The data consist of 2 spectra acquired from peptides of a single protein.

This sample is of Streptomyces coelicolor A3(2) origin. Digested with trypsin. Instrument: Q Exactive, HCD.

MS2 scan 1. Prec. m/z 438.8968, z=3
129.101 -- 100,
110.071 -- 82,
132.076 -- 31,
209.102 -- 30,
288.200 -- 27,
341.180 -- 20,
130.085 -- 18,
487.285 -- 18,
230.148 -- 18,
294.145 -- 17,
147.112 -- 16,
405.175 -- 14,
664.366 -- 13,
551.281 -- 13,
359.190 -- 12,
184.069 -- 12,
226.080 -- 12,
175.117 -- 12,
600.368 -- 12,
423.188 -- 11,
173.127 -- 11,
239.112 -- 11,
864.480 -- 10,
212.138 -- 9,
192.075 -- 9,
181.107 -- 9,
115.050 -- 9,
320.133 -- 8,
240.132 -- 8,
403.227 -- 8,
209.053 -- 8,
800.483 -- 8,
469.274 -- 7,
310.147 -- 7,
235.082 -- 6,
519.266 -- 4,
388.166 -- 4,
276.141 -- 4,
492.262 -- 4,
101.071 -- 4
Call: NQAHTVIKEM(ox)K (prob. 99%)
Ions assigned: 101.071 -> imm. Q, 110.071 -> imm. H, 129.101 -> y1-H2O, 130.085 -> y1-NH3, 147.112 -> y1, 226.080 -> b2-NH3, 230.148 -> y2-CH4SO, 276.141 -> y4^2, 294.145 -> y2, 310.147 -> AHT internal, 359.190 -> y3-CH4SO, 405.175 -> y3-H2O, 423.188 -> y3, 487.285 -> y4-CH4SO, 492.262 -> y8-H2O^2, 551.281 -> y4, 600.368 -> y5-CH4SO, 664.366 -> y5, 800.483 -> y7-CH4SO, 864.480 -> y7

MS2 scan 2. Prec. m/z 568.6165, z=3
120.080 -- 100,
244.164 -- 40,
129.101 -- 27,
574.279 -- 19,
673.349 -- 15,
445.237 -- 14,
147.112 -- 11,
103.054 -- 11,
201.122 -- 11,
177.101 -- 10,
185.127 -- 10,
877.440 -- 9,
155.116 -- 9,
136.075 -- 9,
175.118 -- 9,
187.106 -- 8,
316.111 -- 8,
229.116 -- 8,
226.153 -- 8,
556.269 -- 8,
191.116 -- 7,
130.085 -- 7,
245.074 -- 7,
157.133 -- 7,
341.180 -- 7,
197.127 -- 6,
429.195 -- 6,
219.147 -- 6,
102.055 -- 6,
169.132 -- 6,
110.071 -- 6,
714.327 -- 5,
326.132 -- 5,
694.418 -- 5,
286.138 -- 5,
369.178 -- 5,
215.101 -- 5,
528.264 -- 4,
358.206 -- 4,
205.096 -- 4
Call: LAEDVADLGFVESNPK (prob. 99%)
Ions assigned: 102.055 -> imm. E, 120.080 -> imm. F, 129.101 -> y1-H2O, 130.085 -> y1-NH3, 147.112 -> y1, 157.133 -> a2, 177.101 -> GF-CO internal, 185.127 -> b2, 187.106 -> DV-CO internal, 201.122 -> DL-CO internal, 205.096 -> GF internal, 215.101 -> DV internal, 226.153 -> y2-H2O, 229.116 -> DL internal, 244.164 -> y2, 245.074 -> ED internal, 286.138 -> DVA internal, 316.111 -> AED internal, 341.180 -> y3-NH3, 358.206 -> y3, 429.195 -> b4, 445.237 -> y4, 528.264 -> b5, 556.269 -> y5-H2O, 574.279 -> y5, 673.349 -> y6, 714.327 -> b7, 877.440 -> y8

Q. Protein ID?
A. Translation initiation factor IF-3 (infC, O88060).

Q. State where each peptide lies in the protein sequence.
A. NQAHTVIKEMK (79-89), LAEDVADLGFVESNPK (140-155).

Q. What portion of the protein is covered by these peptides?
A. 12% coverage, from 27 of 217 residues.